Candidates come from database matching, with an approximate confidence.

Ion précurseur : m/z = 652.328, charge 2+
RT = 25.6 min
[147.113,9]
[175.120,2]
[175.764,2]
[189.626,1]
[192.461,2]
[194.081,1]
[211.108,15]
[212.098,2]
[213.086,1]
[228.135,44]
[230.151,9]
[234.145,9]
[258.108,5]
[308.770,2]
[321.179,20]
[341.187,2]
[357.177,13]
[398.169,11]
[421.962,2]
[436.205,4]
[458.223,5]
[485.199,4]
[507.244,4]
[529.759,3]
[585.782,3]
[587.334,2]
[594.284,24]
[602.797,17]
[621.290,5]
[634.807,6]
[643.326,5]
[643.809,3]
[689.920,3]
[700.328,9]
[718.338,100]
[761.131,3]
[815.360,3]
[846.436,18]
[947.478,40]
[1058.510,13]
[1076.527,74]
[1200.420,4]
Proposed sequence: VQETKPNADSSK 99%
Formula: C53H90N16O22
Theoretical neutral mass: 1302.6416 Da
Intensity explained: 92%
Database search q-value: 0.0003
Measured neutral mass: 1302.641 Da
Order not shown by the fragments: none
Annotation: y1 147.113, y2 234.145, y3 321.179, y4 436.205, y5 507.244, y6 621.290, y7 718.338, y8 846.436, y9 947.478, y10 1076.527, y11 2+ 602.797, b2 228.135, b3 357.177, b4 458.223, y7-H2O 700.328, y10-H2O 1058.510, y10-H2O 2+ 529.759, y11-NH3 2+ 594.284, b2-NH3 211.108, p-H2O 2+ 643.326, p-NH3 2+ 643.809, int. TK 230.151, int. QE 258.108, int. PNAD 398.169, int. PNADS 485.199

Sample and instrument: The sample under study is from Arabidopsis thaliana. enzyme=trypsin.